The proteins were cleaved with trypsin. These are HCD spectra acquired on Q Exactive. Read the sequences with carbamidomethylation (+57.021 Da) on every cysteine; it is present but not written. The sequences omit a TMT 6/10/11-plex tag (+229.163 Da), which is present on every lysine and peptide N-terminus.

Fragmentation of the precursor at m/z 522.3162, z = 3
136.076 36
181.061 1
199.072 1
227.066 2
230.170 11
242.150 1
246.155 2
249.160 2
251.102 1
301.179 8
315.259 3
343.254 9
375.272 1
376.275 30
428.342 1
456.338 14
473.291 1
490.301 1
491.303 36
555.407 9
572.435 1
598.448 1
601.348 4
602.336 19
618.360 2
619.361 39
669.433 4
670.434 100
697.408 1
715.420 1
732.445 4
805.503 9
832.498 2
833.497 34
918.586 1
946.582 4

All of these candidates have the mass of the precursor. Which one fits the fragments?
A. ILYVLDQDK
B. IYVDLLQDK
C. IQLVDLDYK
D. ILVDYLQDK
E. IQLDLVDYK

Result: D, ILVDYLQDK.

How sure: 99%
Fragment matches: 376.275 y_1; 491.303 y_2; 246.155 y_2^2; 619.361 y_3; 732.445 y_4; 343.254 b_1; 456.338 b_2; 555.407 b_3; 670.434 b_4; 833.497 b_5; 946.582 b_6; 473.291 y_2-18; 601.348 y_3-18; 602.336 y_3-17; 301.179 y_3-18^2; 715.420 y_4-17; 315.259 a_1; 428.342 a_2; 805.503 a_5; 918.586 a_6; 242.150 internal-LQ; 136.076 immonium Y; 230.170 whole tag